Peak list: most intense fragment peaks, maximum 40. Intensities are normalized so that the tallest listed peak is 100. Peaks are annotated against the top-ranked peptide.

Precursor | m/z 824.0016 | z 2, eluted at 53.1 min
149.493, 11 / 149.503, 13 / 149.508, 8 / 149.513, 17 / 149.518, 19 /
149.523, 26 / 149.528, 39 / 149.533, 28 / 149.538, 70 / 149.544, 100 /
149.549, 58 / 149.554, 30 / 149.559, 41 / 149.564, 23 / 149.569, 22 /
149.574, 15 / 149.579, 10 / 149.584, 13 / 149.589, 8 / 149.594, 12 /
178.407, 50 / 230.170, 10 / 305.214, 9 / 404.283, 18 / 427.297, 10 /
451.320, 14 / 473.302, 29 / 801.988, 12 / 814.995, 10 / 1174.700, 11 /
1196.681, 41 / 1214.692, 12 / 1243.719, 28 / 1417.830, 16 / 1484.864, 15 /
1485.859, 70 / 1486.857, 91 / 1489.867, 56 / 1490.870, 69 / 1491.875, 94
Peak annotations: none made
Rank 1: unknown

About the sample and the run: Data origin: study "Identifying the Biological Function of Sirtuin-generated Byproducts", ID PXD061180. Sample source (organism): Homo sapiens. Conditions of this sample: strain: HCT116; material: cell lysate; extract: soluble fraction after 48-58 °C heat gradient; multiplexed treatments: water control, O-acetyl-ADP-ribose, ADP-ribose, nicotinamide, NAD, AMP (1 mM each). The protease used was trypsin. The instrument in this experiment was Orbitrap Fusion Lumos; ions were fragmented by HCD.